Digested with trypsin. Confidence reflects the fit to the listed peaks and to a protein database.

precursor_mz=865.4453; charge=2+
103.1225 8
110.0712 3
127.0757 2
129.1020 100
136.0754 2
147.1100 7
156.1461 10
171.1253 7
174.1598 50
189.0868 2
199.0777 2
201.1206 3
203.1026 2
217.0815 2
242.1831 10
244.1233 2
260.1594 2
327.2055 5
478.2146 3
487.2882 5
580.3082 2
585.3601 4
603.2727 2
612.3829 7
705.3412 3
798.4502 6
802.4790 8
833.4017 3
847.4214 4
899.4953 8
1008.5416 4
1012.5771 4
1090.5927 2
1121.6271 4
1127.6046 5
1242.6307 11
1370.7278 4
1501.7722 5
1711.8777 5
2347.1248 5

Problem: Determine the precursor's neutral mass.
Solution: Mass (neutral) 1728.876 Da, computed as (m/z − 1.00728) × 2.

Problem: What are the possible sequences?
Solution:
- VEMKDDLTGEPLVQR - 0.99

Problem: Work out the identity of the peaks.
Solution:
ion	m/z
y11	1242.63
y8	899.50
y5	612.38
y7	798.45
y13	1501.77
y10	1127.60
y12	1370.73
y9	1012.58
a2	201.12

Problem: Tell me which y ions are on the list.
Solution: y5, y7, y8, y9, y10, y11, y12 and y13.

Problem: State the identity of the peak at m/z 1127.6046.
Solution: The ion y10 gives the peak at m/z 1127.6046; it corresponds to the last 10 residues (DLTGEPLVQR), charge 1+.